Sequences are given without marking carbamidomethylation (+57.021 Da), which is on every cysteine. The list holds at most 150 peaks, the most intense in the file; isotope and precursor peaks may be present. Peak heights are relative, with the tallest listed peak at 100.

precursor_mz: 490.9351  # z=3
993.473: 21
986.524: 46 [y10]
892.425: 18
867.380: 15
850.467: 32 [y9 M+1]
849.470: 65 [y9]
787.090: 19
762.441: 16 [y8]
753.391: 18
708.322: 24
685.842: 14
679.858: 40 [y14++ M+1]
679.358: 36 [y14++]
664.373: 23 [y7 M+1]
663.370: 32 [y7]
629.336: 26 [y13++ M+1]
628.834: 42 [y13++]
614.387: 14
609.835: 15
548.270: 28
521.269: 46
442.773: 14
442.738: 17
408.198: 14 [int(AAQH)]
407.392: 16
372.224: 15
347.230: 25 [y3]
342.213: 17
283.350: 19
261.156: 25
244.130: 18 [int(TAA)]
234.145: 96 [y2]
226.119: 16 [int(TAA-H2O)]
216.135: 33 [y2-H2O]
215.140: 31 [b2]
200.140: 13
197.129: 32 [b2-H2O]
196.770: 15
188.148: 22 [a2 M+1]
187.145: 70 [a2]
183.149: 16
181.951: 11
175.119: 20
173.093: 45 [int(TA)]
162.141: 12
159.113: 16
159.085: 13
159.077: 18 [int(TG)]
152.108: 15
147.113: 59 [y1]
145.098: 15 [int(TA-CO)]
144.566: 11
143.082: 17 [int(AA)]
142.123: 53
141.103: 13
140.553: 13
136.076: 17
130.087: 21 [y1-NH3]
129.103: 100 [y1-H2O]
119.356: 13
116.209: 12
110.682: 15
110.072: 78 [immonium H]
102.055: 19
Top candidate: ITAAQHSVTGSAISK
Confidence in the match: firm, 99%
Modified residues: none; Molecular formula: C62H107N19O22; Monoisotopic mass: 1469.7838 Da; Precursor error: -0.2 ppm; Matched intensity: 62%; Bonds covered: 9 of 14; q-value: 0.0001; Source protein: Phosphatidylinositol-binding clathrin assembly protein (picalma, A0A8C4EHU2); Organism: Dicentrarchus labrax; Residues whose order the peaks leave open: A3-Q5, T9-A12

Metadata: The biological source of the sample is Dicentrarchus labrax. Recorded for this sample: material: liver; time: 85 days of feeding. The peptides result from digestion with trypsin. MS/MS acquired on Q Exactive.